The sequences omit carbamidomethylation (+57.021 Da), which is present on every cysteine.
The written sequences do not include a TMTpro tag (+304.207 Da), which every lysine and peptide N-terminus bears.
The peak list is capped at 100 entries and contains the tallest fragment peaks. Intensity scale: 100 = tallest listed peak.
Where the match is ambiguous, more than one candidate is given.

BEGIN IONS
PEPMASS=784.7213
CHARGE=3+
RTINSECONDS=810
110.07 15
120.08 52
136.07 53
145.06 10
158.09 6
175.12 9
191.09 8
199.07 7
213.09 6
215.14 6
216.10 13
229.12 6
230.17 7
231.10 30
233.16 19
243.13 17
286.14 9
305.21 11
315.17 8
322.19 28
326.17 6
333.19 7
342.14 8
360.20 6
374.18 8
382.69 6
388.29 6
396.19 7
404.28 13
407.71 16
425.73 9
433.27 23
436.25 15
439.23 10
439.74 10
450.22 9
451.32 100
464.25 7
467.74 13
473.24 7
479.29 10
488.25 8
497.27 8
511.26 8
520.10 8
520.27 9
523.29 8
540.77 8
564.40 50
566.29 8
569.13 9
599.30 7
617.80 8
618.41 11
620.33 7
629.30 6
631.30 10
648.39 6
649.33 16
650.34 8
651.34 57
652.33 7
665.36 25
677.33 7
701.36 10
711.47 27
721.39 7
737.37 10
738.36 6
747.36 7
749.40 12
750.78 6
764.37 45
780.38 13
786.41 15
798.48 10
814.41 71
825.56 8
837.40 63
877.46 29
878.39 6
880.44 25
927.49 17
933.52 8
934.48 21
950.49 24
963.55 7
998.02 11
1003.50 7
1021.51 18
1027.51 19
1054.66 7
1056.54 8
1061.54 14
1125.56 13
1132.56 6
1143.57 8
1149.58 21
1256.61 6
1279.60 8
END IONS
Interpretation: MSQYLESMQIGDTIEFR
Estimated confidence: confident
Formula: C96[13C]7H163N23[15N]2O33S2
Monoisotopic mass: 2351.1462 Da
Precursor error: -1.8 ppm
Matched intensity: 36%
Bonds covered: 13 of 16
Neutral mass: 2351.142 Da
Stretches of unproven order: M8-Q9, T13-E15
Labelled peaks: 120.08: imm. F, 136.07: imm. Y, 158.09: y(1)-NH3, 175.12: y(1), 286.14: IGD internal, 305.21: whole tag, 322.19: y(2), 333.19: y(5)^2+, 436.25: b(1), 523.29: b(2), 651.34: b(3), 665.36: y(5), 780.38: y(6), 786.41: a(4), 814.41: b(4), 837.40: y(7), 927.49: b(5), 950.49: y(8), 1056.54: b(6), 1061.54: y(9)-NH3, 1125.56: b(7)-H2O, 1143.57: b(7), 1256.61: b(8)-H2O, 1279.60: y(11)-NH3

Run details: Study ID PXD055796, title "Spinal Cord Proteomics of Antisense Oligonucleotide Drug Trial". Sample organism: Homo sapiens. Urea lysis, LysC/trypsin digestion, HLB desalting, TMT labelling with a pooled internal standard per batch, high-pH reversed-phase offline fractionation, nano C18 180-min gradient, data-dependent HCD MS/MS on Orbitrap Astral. Conditions of this sample: run type: fraction series; material: spinal cord tissue; extract: high-pH reversed-phase peptide fraction; fraction: 87. Peptides were produced with trypsin as the protease. Precursors were fragmented using HCD; instrument: Orbitrap Astral.